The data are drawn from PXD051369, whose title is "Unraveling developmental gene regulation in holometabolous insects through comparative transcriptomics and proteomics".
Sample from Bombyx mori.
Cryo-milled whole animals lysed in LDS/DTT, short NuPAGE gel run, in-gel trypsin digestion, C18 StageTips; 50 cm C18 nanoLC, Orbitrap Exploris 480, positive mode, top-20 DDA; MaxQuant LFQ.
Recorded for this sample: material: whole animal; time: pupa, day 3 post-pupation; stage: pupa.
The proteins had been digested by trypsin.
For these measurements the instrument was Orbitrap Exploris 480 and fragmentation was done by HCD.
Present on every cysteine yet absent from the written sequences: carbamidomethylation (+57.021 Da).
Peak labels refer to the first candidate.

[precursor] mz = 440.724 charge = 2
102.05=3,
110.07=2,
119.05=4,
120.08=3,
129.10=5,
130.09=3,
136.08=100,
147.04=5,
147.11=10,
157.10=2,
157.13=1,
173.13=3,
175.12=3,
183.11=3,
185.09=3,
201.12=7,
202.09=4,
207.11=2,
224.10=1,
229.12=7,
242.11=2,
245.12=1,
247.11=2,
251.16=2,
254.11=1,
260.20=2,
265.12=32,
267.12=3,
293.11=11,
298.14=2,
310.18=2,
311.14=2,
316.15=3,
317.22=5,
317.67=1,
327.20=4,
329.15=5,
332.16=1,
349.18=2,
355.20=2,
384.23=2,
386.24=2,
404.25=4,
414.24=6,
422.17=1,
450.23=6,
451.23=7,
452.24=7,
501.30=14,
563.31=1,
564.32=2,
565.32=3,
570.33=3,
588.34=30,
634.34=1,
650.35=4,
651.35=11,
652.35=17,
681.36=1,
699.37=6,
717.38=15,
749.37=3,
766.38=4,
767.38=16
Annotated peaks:
147.11: y1 +K
260.20: y2 +I
317.22: y3 +G
404.25: y4 +S
501.30: y5 +P
251.16: y5(2+)
588.34: y6 +S
717.38: y7 +E
293.11: b2 +YE
129.10: y1-H2O
130.09: y1-NH3
386.24: y4-H2O
570.33: y6-H2O
699.37: y7-H2O
265.12: a2
157.10: internal-SP-CO
185.09: internal-SP
224.10: internal-PSG-H2O
242.11: internal-PSG
329.15: internal-SPSG
355.20: internal-PSGI
102.05: E immonium
136.08: Y immonium
Top hit: YESPSGIK, very high
Modified residues: none
Theoretical neutral mass: 879.4338 Da
Cleavages seen: 7 of 7
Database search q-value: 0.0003
Neutral mass: 879.433 Da
Stretches of unproven order: none
Likely interfering peptide: LDSLTSSR, charge 2, m/z 439.73; its peaks: y1 175.12, b2 229.12, b3 316.15, y3 349.18, y4 450.23, y5 563.31, y6 650.35